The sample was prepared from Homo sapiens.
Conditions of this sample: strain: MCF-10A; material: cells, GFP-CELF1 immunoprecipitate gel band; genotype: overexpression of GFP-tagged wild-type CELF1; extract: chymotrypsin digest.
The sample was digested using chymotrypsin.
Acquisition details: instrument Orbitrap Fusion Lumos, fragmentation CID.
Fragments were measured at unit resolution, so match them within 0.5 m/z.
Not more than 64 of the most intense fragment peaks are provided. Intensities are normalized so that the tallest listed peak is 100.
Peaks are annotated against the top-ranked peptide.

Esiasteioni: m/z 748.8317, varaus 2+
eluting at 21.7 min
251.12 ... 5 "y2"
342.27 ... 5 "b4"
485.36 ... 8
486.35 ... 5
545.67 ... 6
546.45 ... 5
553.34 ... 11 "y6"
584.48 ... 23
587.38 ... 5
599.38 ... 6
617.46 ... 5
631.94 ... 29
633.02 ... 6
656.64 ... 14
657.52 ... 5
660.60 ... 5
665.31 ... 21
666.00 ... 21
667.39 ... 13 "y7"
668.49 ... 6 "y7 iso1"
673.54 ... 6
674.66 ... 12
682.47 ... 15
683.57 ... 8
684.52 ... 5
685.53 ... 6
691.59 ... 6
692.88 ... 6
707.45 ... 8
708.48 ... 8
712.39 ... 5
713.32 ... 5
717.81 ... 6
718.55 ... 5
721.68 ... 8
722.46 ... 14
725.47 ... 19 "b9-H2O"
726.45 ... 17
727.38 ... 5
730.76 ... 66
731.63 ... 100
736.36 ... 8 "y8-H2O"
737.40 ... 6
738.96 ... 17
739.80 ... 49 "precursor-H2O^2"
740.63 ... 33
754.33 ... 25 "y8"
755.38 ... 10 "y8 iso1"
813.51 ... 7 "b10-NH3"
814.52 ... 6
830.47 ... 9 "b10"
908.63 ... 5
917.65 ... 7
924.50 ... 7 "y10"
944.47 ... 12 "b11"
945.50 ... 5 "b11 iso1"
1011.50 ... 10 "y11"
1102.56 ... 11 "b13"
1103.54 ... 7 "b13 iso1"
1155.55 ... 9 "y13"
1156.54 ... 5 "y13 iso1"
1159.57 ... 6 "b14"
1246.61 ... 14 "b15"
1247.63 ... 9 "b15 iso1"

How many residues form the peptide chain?
17 residues in total.

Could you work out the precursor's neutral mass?
With 1.00728 as the proton mass, (m/z − 1.00728) × 2 = 1495.649 Da.

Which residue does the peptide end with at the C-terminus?
It is methionine (M).

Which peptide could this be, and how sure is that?
#1 NGGLGSSGLSNGTGSTM	0.99

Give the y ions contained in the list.
y2, y6, y7, y8, y10, y11 and y13.